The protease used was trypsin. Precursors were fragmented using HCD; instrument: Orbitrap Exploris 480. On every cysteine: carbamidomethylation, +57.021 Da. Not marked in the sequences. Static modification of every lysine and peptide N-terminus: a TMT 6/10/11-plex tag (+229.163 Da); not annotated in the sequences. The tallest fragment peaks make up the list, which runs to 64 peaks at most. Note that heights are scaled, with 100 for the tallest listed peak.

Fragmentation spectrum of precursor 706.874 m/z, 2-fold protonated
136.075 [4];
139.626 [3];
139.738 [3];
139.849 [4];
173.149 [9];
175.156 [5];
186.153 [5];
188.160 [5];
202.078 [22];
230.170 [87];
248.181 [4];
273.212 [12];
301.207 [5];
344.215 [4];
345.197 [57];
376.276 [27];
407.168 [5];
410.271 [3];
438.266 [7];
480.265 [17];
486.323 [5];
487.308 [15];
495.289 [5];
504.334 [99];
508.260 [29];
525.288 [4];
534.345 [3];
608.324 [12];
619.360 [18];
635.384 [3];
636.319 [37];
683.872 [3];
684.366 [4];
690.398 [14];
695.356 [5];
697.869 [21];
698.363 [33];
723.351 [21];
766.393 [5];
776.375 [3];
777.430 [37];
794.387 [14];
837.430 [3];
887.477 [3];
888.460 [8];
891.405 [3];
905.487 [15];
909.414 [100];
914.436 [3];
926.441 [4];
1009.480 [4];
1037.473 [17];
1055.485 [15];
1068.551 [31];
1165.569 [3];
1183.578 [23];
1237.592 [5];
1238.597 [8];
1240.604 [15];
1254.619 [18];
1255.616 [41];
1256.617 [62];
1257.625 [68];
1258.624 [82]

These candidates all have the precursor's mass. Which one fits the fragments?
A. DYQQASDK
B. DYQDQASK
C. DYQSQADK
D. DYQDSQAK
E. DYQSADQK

E, i.e. DYQSADQK.

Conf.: 99%
Assigned peaks:
- Imm-Y, 136.075
- intact tag, 230.170
- b1, 345.197
- y1, 376.276
- a2, 480.265
- y2-H2O, 486.323
- y2-NH3, 487.308
- y2, 504.334
- b2, 508.260
- a3, 608.324
- y3, 619.360
- b3, 636.319
- y4, 690.398
- a4, 695.356
- precursor-H2O²⁺, 697.869
- precursor-NH3²⁺, 698.363
- b4, 723.351
- a5, 766.393
- b5-H2O, 776.375
- y5, 777.430
- b5, 794.387
- y6-H2O, 887.477
- y6-NH3, 888.460
- b6-H2O, 891.405
- y6, 905.487
- b6, 909.414
- a7, 1009.480
- b7, 1037.473
- y7, 1068.551